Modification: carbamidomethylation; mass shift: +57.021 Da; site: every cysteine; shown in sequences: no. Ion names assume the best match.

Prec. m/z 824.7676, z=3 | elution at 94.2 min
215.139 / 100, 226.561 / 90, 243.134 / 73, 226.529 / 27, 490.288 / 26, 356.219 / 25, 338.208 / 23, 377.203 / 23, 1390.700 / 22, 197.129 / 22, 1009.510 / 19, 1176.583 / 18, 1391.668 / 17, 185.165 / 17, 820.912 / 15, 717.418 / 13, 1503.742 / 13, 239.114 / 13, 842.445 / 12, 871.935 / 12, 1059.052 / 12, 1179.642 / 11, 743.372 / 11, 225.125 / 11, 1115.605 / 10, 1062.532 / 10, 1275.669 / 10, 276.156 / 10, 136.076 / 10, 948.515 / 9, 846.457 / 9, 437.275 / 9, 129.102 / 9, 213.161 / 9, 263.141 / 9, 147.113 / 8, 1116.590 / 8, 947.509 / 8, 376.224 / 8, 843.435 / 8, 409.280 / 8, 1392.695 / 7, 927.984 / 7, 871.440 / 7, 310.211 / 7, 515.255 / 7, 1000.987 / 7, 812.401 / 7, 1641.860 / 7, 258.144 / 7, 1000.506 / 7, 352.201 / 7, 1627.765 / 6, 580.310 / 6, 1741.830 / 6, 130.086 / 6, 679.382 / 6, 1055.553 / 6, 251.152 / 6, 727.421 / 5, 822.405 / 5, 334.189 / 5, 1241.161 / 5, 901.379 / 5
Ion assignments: 215.139 a2; 243.134 b2; 490.288 y4; 356.219 b3; 338.208 b3-H2O; 377.203 y3; 1009.510 y17++; 1176.583 y10; 185.165 LV-CO internal; 820.912 y14++; 717.418 y6; 1503.742 y13; 239.114 TH internal; 871.935 y15++ isotope; 1059.052 y18++; 1179.642 b10-H2O; 743.372 y13-H2O++; 225.125 b2-H2O; 1115.605 y19++; 1062.532 y9; 276.156 y2; 136.076 Y immonium; 846.457 y7; 437.275 b4-H2O; 129.102 y1-H2O; 213.161 LV internal; 263.141 VY internal; 147.113 y1; 947.509 y8; 376.224 LVY internal; 927.984 y16++; 871.440 y15++; 1000.987 y17-NH3++; 812.401 y14-NH3++; 258.144 y2-H2O; 1000.506 y17-H2O++; 352.201 LTH internal; 130.086 y1-NH3; 251.152 HL internal; 334.189 LTH-H2O internal
Peptide call: ELLVYLTHLDVNDTENILTEK, probability 0.99
Modified residues: none | Molecular formula: C110H178N26O38 | Calculated monoisotopic mass: 2471.2795 Da | Precursor error: +0.6 ppm | Observed mass: 2471.281 Da | Order not shown by the fragments: E1-L2, L9-V11, N16-I17

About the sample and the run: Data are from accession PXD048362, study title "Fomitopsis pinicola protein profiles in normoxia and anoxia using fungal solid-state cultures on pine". organism=Fomitopsis pinicola. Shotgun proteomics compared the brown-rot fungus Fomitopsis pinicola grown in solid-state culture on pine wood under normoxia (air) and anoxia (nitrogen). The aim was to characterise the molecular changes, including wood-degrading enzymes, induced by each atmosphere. Enzymatic digestion was performed using trypsin. Instrument used: Orbitrap Exploris 480.